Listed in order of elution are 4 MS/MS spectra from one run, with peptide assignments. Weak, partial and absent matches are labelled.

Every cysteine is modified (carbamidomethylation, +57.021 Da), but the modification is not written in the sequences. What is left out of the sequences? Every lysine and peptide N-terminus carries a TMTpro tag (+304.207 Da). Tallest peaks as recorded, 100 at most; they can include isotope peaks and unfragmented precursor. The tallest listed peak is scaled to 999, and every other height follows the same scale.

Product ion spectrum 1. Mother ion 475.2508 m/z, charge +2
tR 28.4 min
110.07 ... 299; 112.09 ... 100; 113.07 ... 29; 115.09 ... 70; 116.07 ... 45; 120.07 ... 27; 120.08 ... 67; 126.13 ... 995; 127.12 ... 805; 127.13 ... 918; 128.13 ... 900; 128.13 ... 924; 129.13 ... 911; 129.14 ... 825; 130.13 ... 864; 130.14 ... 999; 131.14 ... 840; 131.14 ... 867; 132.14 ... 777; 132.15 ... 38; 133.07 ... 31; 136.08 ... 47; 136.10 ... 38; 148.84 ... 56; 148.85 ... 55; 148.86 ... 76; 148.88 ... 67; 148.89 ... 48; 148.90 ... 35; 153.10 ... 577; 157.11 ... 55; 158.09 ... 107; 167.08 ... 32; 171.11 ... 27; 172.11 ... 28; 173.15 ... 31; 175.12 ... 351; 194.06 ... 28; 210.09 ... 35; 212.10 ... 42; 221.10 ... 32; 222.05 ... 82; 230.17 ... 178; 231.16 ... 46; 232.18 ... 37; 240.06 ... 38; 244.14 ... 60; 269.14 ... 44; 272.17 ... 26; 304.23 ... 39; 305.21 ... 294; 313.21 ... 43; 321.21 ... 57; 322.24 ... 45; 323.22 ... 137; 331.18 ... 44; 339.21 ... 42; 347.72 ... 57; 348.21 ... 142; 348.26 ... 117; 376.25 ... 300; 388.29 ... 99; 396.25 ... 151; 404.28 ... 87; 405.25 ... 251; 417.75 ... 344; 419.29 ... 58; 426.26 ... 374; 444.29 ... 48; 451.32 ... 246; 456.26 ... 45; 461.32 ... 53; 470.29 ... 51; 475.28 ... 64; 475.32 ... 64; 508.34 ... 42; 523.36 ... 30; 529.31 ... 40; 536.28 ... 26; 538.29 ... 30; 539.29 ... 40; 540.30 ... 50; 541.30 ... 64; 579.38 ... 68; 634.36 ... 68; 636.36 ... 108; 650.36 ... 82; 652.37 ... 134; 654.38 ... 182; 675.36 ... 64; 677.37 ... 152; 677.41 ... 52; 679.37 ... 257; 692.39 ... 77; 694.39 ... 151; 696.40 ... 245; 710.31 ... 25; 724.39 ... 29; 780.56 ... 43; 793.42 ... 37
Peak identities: no ion series assigned
Candidates, best first: none found

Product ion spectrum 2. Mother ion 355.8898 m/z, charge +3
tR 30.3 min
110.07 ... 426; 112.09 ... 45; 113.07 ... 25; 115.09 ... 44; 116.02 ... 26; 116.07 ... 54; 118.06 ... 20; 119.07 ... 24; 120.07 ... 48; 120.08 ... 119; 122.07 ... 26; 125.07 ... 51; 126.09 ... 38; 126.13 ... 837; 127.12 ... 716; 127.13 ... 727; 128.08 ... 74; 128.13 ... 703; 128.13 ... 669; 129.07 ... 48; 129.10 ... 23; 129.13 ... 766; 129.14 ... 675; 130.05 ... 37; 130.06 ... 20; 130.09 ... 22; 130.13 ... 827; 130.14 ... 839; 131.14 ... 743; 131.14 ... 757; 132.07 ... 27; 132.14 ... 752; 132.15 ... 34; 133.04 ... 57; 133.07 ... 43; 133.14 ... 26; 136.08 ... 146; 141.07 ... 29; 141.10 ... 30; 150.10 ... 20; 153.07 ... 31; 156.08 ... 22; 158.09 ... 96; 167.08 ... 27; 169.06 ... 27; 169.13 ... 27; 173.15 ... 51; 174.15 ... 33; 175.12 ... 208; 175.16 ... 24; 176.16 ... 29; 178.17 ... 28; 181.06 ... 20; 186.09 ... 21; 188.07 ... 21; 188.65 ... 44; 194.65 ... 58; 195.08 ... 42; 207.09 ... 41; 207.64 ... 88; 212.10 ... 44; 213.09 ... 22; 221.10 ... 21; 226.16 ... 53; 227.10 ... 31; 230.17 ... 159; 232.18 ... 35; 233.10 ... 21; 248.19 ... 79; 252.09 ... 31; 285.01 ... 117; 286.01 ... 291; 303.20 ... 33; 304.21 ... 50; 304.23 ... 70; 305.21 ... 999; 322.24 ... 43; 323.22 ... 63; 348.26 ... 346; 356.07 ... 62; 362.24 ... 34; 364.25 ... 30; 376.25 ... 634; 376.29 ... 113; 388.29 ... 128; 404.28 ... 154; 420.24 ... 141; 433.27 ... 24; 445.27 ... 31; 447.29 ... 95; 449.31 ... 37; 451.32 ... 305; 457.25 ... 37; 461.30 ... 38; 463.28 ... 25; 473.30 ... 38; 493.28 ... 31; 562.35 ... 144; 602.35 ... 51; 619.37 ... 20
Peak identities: no ion series assigned
Candidates, best first: no peptide assigned

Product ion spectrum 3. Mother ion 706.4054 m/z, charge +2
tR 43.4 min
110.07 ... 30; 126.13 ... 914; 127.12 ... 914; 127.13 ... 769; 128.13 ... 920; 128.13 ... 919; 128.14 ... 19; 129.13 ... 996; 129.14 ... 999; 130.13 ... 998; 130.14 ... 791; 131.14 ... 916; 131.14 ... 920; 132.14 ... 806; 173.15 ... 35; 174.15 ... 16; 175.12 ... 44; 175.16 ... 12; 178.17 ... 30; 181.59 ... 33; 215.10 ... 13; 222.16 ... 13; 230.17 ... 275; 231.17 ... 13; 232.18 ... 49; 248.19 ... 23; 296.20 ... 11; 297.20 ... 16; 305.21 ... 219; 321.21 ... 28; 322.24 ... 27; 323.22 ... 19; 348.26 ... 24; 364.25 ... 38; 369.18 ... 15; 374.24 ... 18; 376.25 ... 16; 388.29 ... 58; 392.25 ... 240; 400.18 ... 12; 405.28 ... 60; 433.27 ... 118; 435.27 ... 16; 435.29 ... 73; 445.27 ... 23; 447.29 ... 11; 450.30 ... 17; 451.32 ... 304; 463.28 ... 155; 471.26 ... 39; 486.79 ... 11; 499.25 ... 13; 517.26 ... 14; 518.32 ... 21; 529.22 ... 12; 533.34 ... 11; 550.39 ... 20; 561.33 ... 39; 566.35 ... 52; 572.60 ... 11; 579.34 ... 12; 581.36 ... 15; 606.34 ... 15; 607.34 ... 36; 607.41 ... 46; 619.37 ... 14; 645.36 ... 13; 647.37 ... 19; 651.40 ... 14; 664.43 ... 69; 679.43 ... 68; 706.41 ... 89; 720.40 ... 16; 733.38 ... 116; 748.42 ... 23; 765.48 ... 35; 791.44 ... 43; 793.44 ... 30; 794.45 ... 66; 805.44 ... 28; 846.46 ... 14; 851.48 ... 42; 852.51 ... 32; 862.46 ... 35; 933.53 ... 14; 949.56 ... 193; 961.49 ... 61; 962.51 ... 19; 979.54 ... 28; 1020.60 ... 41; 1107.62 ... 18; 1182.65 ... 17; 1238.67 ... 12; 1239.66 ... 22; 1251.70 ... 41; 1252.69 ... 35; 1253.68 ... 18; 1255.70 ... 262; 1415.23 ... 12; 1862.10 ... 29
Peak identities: no ion series assigned
Candidates, best first: unidentified
Several fragments fit a peptide of similar m/z: SAPSTGGVK [z=2] - 451.32 -> y1, 463.28 -> b2, 550.39 -> y2, 607.41 -> y3, 647.37 -> b4, 664.43 -> y4, 748.42 -> b5, 765.48 -> y5, 805.44 -> b6, 852.51 -> y6, 862.46 -> b7, 949.56 -> y7, 1020.60 -> y8

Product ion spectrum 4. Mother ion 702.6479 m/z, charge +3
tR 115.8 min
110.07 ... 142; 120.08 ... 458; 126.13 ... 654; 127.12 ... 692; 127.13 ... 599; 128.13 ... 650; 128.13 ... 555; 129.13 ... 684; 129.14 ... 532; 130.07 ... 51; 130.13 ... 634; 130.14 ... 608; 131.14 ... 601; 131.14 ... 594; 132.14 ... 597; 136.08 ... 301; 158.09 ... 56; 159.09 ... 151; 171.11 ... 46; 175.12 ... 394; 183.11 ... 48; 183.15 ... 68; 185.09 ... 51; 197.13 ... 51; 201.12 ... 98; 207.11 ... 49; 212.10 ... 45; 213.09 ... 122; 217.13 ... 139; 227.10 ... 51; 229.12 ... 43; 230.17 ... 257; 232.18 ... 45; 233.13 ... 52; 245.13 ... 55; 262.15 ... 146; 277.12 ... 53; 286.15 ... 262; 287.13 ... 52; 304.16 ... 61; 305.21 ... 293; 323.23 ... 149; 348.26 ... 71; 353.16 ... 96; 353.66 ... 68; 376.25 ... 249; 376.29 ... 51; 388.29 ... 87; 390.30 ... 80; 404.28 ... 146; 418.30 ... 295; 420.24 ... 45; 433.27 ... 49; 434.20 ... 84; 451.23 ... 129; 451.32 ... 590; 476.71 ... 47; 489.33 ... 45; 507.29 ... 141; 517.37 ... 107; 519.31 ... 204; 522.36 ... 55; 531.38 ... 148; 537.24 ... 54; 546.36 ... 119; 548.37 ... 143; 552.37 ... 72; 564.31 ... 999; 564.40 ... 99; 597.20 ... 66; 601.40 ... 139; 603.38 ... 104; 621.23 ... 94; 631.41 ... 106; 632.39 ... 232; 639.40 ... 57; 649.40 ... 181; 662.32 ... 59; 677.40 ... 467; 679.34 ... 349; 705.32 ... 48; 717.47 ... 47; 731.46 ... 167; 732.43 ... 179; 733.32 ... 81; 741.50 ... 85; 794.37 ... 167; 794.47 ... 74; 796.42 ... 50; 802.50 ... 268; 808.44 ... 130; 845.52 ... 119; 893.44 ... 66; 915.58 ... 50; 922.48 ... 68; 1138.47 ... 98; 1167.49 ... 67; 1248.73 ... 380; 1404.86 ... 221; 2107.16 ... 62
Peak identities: no ion series assigned
Candidates, best first: none found

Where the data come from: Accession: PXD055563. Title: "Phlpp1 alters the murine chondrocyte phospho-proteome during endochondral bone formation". Sampled organism(s): Mus musculus. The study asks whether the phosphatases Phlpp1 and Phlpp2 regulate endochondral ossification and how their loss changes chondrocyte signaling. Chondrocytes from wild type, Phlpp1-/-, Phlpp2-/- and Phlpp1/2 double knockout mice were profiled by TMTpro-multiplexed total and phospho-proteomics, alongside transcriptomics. Recorded for this sample: material: chondrocytes; extract: total protein (unenriched); fraction: 08. Protein cleavage by trypsin. MS instrument: Orbitrap Fusion Lumos.